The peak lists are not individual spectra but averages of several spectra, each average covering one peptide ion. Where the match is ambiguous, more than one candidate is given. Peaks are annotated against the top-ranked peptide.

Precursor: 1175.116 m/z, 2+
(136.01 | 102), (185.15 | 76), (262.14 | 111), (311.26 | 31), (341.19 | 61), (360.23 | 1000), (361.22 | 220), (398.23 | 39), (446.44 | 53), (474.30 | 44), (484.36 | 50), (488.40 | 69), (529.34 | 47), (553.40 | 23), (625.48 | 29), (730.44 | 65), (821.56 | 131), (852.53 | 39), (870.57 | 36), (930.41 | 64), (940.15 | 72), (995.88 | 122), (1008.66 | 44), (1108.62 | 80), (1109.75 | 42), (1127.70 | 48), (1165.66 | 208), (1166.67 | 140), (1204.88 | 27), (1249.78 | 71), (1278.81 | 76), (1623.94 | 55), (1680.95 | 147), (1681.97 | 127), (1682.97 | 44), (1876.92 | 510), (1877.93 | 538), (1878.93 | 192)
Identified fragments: 488.40 -> y4; 821.56 -> y7 +GYI; 1108.62 -> y9 +TW; 1165.66 -> y10 +G; 1278.81 -> y11 +L; 1623.94 -> y15; 1680.95 -> y16 +G; 1876.92 -> y18 +PV; 995.88 -> y19 2+ +I; 360.23 -> b3 +PYV; 870.57 -> b9; 341.19 -> y3-H2O; 553.40 -> b5-NH3; 852.53 -> b9-H2O; 136.01 -> imm. Y; 361.22 -> b3 M+1; 1109.75 -> y9 M+1; 1681.97 -> y16 M+1; 1877.93 -> y18 M+1
Peptide: PYVIPVGGSNSLGTWGYIEAIR
Estimated probability: 90%
Next best: nothing close
Modifications: none; Molecular formula: C109H165N27O31; Calculated mass: 2348.2165 Da; Order not fixed by the main ion series: P1-V3, P5-V6, G8-S9, N10-S11, T14-W15, G16-I18, E19-R22

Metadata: The sample under study is from Zea mays. Fragmented by HCD. Fragment masses are of low resolution, good to about 0.5 m/z.